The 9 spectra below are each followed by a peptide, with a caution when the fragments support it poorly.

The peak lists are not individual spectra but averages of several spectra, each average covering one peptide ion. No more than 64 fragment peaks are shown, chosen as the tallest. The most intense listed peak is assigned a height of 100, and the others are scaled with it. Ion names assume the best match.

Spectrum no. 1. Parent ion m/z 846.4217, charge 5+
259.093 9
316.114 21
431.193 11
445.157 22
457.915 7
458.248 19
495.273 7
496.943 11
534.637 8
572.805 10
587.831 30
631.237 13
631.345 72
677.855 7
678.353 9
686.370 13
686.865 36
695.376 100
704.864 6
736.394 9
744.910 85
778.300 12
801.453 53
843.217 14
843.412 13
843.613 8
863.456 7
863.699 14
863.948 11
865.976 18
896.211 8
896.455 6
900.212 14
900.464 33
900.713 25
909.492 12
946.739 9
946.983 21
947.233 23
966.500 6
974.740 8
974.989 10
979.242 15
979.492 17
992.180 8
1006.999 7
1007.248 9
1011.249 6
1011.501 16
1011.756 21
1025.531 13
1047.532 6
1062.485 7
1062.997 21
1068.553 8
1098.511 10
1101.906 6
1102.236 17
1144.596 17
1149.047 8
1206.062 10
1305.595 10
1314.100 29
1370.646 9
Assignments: y8++ (495.273); y10++ (587.831); y11++ (631.345); y12++ (695.376); y13++ (744.910); y13+++ (496.943); y14++ (801.453); y14+++ (534.637); y15++ (865.976); y16++ (909.492); y18+++ (678.353); y27+++ (1025.531); y29+++ (1101.906); b3 (316.114); b4 (445.157); b5 (631.237); b6 (778.300); b17++ (1062.997); b18++ (1098.511); b19++ (1149.047); b20++ (1206.062); b22++ (1314.100); b23++ (1370.646); y12-H2O++ (686.370); y12-NH3++ (686.865); y13-NH3++ (736.394); b22-NH3++ (1305.595); int. EE (259.093); y29+++ M+1 (1102.236)
Hits:
#1 DAEEWFFTKTEELNREVATNSELVQSGKSEISELRR (prob. 90%)
Monoisotopic mass: 4227.0720 Da
Explained intensity: 61%

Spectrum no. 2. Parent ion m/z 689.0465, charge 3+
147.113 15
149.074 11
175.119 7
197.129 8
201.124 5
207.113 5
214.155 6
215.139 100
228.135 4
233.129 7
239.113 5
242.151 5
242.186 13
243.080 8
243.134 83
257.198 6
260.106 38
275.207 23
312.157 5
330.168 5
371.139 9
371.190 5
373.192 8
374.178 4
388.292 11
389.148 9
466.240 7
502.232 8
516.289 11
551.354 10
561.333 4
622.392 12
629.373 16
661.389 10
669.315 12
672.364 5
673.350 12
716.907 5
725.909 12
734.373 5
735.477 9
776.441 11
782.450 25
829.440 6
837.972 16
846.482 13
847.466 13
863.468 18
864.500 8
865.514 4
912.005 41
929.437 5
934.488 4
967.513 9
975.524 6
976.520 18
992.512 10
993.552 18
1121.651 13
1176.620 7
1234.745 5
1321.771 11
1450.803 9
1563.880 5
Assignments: y1 (147.113); y2 (275.207); y3 (388.292); y4 (551.354); y5 (622.392); y6 (735.477); y8 (993.552); y9 (1121.651); y9++ (561.333); y10 (1234.745); y11 (1321.771); y11++ (661.389); y12 (1450.803); y12++ (725.909); y13 (1563.880); y13++ (782.450); y14++ (846.482); y15++ (912.005); y16++ (976.520); b2 (243.134); b3 (374.178); b4 (502.232); y2-H2O (257.198); y12-H2O++ (716.907); y14-NH3++ (837.972); y16-H2O++ (967.513); a2 (215.139); int. SL (201.124); int. QI-CO (214.155); int. QI (242.151); int. LK (242.186); int. MQ (260.106); int. IES-H2O (312.157); int. IES (330.168); int. EMQ-H2O (371.139); int. QIE (371.190); int. MQI (373.192); int. EMQ (389.148)
Hits:
#1 LEMQIESLKEELAYLKK (prob. 99%)
Monoisotopic mass: 2064.1177 Da
Explained intensity: 74%

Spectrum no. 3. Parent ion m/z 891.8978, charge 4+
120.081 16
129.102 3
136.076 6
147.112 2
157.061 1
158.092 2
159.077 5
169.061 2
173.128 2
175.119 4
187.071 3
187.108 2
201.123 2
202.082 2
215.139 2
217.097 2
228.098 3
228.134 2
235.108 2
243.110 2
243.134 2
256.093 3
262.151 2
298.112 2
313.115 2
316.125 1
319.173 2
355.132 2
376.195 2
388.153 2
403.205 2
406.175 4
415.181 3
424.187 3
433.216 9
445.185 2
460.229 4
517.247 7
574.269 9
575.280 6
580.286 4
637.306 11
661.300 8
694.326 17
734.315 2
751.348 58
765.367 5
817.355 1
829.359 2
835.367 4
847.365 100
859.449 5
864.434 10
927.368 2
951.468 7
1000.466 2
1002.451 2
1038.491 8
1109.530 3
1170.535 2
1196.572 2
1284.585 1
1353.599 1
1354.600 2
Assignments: y1 (175.119); y2 (262.151); y3 (319.173); y4 (376.195); y5 (433.216); y6 (580.286); y7 (637.306); y8 (694.326); y9 (751.348); y10 (864.434); y11 (951.468); y12 (1038.491); y13 (1109.530); y14 (1196.572); y1-NH3 (158.092); y9-NH3 (734.315); int. SA (159.077); int. SL-CO (173.128); int. SL (201.123); int. GGS (202.082); int. SF-H2O (217.097); int. LGG (228.134); int. SF (235.108); imm F (120.081); imm Y (136.076)
Hits:
#1 GSSRVC[Carbamidomethyl]GRGGGGSFGYSYGGGSGGGFSASSLGGGFGGGSR (prob. 90%)
Monoisotopic mass: 3563.5621 Da
Explained intensity: 46%

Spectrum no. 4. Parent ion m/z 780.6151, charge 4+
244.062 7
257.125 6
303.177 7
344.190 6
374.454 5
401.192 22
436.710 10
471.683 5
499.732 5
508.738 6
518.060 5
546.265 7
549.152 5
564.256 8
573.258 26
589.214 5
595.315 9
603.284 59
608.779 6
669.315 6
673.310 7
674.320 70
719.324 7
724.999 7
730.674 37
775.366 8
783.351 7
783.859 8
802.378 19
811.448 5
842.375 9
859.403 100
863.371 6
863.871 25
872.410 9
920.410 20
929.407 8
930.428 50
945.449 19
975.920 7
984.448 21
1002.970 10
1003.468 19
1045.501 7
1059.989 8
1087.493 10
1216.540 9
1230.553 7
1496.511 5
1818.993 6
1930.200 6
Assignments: y3 (303.177); y5 (546.265); y6 (603.284); y7 (674.320); y8 (802.378); y9 (859.403); y10 (930.428); y13 (1230.553); b7 (673.310); b8++ (401.192); b9 (872.410); b9++ (436.710); b11++ (508.738); b12++ (573.258); b13 (1216.540); b13++ (608.779); b20++ (945.449); b21++ (1002.970); b22++ (1059.989); b23+++ (730.674); y9-NH3 (842.375); y11-NH3 (984.448); y23-NH3++ (1087.493); b11-H2O++ (499.732); b12-H2O++ (564.256); int. QAG (257.125); b21++ M+1 (1003.468)
Hits:
#1 GVHHGANQAGSEAGKFGQGVDNAAGQAGNEAGR (prob. 99%)
Monoisotopic mass: 3118.4313 Da
Explained intensity: 75%

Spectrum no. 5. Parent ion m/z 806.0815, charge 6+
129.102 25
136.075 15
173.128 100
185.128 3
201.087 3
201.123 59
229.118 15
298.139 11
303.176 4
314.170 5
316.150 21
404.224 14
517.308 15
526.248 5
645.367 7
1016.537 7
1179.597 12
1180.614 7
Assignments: y3 (303.176); y4 (404.224); y5 (517.308); y6 (645.367); y9 (1016.537); y10 (1179.597); b2 (201.123); b3 (316.150); b3-H2O (298.139); b5-H2O (526.248); a2 (173.128); int. IA (185.128); int. AE (201.087); int. LD (229.118); int. IAE (314.170); imm Y (136.075); y10 M+1 (1180.614)
Hits:
#1 SLDLDSIIAEVKAQYEDIAQKSKAEAESLYQSKYEELQITAGR (prob. 60%)

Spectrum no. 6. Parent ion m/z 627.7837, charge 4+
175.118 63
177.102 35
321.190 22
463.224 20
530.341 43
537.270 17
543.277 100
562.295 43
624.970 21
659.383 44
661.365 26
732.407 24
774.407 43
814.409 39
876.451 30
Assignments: y1 (175.118); y4 (530.341); y5 (659.383); y6 (774.407); y12++ (814.409); y12+++ (543.277); y5-H2O++ (321.190)
Hits:
#1 M[Oxidation]QDM[Oxidation]VEDYRNKYEDEINKR (prob. 90%)
Monoisotopic mass: 2507.1057 Da
Explained intensity: 62%

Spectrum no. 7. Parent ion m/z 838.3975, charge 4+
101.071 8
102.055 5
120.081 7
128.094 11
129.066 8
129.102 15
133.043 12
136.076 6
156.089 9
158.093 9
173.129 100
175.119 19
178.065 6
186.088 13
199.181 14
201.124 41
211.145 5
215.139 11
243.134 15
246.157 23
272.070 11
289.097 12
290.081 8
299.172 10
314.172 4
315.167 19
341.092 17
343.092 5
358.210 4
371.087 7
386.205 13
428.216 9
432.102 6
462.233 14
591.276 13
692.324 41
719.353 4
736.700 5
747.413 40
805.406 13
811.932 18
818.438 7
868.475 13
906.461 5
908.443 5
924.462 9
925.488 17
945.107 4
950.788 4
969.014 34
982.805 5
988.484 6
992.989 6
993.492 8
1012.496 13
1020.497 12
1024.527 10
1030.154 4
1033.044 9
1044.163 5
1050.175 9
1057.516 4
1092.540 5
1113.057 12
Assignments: y1 (175.119); y12++ (747.413); y13++ (811.932); y14++ (868.475); y15++ (925.488); y16++ (969.014); y17++ (1033.044); y18++ (1113.057); y1-NH3 (158.093); y17-NH3++ (1024.527); a1 (101.071); int. SNL (315.167); int. PLF (358.210); imm E (102.055); imm F (120.081); imm C(cam) (133.043); imm Y (136.076)
Hits:
#1 QFYQNREC[Carbamidomethyl]C[Carbamidomethyl]QSNLEPLFEGYIETLRR (prob. 90%)
Monoisotopic mass: 3349.5608 Da
Explained intensity: 30%

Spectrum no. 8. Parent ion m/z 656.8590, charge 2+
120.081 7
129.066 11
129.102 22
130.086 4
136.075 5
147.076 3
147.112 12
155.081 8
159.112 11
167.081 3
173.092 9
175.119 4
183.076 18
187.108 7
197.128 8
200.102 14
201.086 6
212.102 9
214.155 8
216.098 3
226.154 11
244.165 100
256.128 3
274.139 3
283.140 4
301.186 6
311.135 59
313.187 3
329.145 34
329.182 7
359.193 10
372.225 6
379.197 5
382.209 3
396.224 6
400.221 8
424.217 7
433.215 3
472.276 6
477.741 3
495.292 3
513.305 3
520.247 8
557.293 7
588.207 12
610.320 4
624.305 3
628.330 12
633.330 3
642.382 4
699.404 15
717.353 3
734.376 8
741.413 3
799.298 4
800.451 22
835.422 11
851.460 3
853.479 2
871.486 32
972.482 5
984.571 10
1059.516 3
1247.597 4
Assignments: y1 (147.112); y2 (244.165); y3 (359.193); y4 (472.276); y6 (642.382); y7 (699.404); y8 (800.451); y9 (871.486); y10 (984.571); b2 (201.086); b3 (329.145); y1-H2O (129.102); y1-NH3 (130.086); y2-H2O (226.154); y9-H2O (853.479); b2-H2O (183.076); b3-H2O (311.135); b4-H2O (424.217); a2 (173.092); int. AQ (200.102); int. TGG (216.098); int. AQI (313.187); int. TGGI (329.182)
Hits:
#1 EAQIATGGIIDPK (prob. 99%)
Monoisotopic mass: 1311.7034 Da
Explained intensity: 64%

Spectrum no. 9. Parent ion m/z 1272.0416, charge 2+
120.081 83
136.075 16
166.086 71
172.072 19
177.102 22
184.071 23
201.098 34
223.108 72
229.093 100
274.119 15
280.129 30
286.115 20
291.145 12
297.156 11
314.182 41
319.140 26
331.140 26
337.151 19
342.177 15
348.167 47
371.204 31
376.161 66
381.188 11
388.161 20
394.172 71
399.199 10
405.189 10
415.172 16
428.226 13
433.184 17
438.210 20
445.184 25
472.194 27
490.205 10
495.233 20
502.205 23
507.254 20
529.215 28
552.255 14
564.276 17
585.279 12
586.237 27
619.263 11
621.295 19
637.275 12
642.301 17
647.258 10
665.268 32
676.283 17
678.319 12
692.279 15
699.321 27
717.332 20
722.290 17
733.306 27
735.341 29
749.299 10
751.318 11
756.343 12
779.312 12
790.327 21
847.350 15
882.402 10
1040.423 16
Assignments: y1 (166.086); y2 (223.108); y3 (280.129); y4 (337.151); y5 (394.172); y6 (507.254); y7 (564.276); y8 (621.295); y9 (678.319); y10 (735.341); y11 (882.402); y4-H2O (319.140); b3-H2O (184.071); b4-H2O (331.140); b5-H2O (388.161); b6-H2O (445.184); b7-H2O (502.205); b8-H2O (665.268); b9-H2O (722.290); b10-H2O (779.312); b13-H2O (1040.423); int. GGG (172.072); int. GGGG (229.093); imm F (120.081); imm Y (136.075)
Hits:
#1 GSGFGGGYGGGGFGGGGFGGGGFGGGGIGGGGF (prob. 90%)
Monoisotopic mass: 2542.0686 Da
Explained intensity: 51%

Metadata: The sample originates from Homo sapiens. Note that fragmentation was by HCD.